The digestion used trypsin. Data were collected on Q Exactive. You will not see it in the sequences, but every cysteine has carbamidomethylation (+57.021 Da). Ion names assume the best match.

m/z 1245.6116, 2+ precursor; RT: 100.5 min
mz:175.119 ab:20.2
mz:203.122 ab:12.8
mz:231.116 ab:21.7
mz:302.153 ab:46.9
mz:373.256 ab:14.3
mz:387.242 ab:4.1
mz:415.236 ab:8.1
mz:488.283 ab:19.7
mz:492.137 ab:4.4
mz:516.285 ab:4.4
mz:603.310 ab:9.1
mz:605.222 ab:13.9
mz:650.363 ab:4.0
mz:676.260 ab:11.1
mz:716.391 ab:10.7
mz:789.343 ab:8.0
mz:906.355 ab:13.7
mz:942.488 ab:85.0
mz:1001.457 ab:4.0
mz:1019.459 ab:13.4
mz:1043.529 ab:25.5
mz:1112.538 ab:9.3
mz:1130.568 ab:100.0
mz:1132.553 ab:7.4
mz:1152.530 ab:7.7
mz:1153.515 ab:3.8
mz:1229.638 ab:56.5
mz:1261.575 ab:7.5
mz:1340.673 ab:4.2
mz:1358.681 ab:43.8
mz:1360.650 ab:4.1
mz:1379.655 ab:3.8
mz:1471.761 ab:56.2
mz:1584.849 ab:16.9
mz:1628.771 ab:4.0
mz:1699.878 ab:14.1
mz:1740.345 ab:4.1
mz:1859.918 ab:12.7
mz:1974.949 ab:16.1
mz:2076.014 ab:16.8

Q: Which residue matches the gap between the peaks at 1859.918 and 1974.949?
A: gap=115.031; residue=aspartate (D); residue mass=115.027

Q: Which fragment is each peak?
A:
- y1, 175.119
- a2, 203.122
- b2, 231.116
- b3, 302.153
- y3, 373.256
- a4, 387.242
- b4, 415.236
- y4, 488.283
- int. TDCD, 492.137
- b5, 516.285
- y5, 603.310
- y6, 716.391
- y8, 942.488
- b9, 1019.459
- y9, 1043.529
- y10, 1130.568
- y11, 1229.638
- b11, 1261.575
- y12-H2O, 1340.673
- y12, 1358.681
- b12, 1360.650
- y13, 1471.761
- y14, 1584.849
- y15, 1699.878
- y16, 1859.918
- y17, 1974.949

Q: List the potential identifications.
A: MVALTDCDILEVSTPELDDVVR
Assignment confidence: 99%

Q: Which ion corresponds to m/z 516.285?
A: The ion at m/z 516.285 is b5, corresponding to the first 5 residues (MVALT), charge 1+.